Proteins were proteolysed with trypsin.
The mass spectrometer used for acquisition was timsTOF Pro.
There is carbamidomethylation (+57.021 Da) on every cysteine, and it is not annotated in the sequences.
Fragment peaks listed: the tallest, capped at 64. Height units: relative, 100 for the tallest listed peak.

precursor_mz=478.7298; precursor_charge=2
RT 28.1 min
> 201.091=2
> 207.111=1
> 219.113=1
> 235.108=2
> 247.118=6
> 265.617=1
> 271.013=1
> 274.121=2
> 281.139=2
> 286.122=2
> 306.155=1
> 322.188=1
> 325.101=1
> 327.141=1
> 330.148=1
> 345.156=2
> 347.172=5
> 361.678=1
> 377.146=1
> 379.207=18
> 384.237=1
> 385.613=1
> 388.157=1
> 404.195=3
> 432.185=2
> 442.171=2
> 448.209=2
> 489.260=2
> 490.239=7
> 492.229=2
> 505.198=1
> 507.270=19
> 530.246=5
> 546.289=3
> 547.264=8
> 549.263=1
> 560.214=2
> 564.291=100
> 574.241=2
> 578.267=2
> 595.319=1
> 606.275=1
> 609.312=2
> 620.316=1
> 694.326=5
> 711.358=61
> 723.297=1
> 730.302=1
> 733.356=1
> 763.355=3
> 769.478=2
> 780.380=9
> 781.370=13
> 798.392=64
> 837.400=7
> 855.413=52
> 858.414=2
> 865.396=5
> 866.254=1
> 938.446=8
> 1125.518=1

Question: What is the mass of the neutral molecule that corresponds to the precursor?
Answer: Taking the proton mass 1.00728 off the m/z and then multiplying by 2 gives 955.445 Da.

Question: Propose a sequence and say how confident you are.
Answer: TGSFGQGFR
Certainty: 99%

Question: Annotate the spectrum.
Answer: int. SF (235.11); y2 (322.19); y3 (379.21); b5-H2O (432.19); y4-H2O (489.26); y4-NH3 (490.24); y4 (507.27); y5-NH3 (547.26); y5 (564.29); y6-NH3 (694.33); y6 (711.36); y7-H2O (780.38); y7-NH3 (781.37); y7 (798.39); y8-H2O (837.40); y8 (855.41)

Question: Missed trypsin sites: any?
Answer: No, none.

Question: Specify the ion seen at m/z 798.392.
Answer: m/z 798.392, ion y7, the last 7 residues (SFGQGFR), charge 1+.

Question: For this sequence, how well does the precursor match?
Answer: Since the calculated m/z is 478.7329, the error works out to -6.4 ppm.